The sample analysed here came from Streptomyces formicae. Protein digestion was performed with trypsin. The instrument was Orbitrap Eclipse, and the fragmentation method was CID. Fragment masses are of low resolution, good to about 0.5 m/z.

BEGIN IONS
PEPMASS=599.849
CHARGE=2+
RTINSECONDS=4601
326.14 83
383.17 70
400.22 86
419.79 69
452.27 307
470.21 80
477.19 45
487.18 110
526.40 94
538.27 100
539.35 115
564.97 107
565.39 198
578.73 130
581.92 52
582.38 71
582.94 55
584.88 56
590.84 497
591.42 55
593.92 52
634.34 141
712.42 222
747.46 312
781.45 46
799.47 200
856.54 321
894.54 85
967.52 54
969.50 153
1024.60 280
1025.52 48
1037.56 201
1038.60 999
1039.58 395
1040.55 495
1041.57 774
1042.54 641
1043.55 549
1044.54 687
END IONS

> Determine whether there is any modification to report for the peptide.
Yes; a TMTpro tag on the N-terminus.

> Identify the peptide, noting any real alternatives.
  [TMTpro]-FLFSGPAR (secure, 99%)

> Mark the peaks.
326.14 y3-17, 383.17 y4-17, 400.22 y4, 452.27 b1, 470.21 y5-17, 487.18 y5, 565.39 b2, 590.84 prec-18^2, 634.34 y6, 712.42 b3, 747.46 y7, 781.45 b4-18, 799.47 b4, 856.54 b5, 1024.60 b7, 1025.52 b7 iso1

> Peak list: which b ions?
b1, b2, b3, b4, b5 and b7.

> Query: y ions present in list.
y4, y5, y6 and y7.